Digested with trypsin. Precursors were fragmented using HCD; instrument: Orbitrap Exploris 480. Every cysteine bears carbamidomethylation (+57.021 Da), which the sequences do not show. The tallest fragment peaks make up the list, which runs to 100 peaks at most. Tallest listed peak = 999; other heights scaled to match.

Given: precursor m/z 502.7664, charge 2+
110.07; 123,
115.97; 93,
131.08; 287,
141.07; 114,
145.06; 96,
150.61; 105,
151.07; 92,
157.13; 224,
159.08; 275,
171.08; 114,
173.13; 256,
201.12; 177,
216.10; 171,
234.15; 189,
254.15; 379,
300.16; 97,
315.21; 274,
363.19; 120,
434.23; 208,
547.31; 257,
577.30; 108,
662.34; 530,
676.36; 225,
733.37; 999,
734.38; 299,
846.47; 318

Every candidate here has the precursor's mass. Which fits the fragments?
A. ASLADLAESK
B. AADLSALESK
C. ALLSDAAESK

It's A: ASLADLAESK. In terms of matched b and y ions, the counts are 8 for A, 3 for B and 3 for C.

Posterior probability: 99%
Peak labels: 234.15 (y2 +SK); 363.19 (y3 +E); 434.23 (y4 +A); 547.31 (y5 +L); 662.34 (y6 +D); 733.37 (y7 +A); 846.47 (y8 +L); 159.08 (b2 +AS); 141.07 (b2-H2O); 254.15 (b3-H2O); 131.08 (a2); 173.13 (internal-SL-CO); 201.12 (internal-SL); 300.16 (internal-LAD)